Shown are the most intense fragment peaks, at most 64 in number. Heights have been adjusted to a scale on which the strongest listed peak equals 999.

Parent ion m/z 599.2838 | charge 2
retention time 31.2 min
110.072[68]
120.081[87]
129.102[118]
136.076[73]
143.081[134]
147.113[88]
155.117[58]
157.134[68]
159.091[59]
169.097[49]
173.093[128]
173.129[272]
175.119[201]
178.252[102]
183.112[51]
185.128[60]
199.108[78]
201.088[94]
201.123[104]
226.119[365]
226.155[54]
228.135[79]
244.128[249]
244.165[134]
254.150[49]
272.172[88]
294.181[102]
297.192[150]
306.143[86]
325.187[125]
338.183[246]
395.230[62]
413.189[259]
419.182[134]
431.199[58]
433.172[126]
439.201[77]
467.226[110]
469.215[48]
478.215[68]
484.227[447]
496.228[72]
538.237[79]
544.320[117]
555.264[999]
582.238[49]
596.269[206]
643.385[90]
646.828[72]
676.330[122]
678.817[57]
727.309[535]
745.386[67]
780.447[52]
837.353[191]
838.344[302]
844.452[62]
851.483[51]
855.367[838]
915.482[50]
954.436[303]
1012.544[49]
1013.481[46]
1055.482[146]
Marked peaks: 175.119 y1+ +R; 338.183 y2+ +Y; 467.226 y3+ +E; 596.269 y4+ +E; 727.309 y5+ +M; 855.367 y6+ +Q; 954.436 y7+ +V; 1055.482 y8+ +T; 143.081 b2+ +AA; 244.128 b3+ +T; 837.353 y6-H2O+; 838.344 y6-NH3+; 419.182 y6-H2O++; 226.119 b3-H2O+; 325.187 b4-H2O+; 173.093 internal AT; 173.129 internal TV-CO; 183.112 internal TV-H2O; 201.123 internal TV; 228.135 internal VQ; 136.076 Y immonium
Best match: AATVQMEEYR
ID confidence: high, 99%
Modifications: none | Formula: C50H80N14O18S | Precursor error: +2.9 ppm | Bond coverage: 8 of 9 | Order not fixed by the main ion series: none

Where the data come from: The sample under study is from Moorella thermoacetica ATCC 39073. Sample details: strain: ATCC 39073. Proteins were subjected to digestion with trypsin. Instrument and fragmentation method: Orbitrap Fusion Lumos, HCD.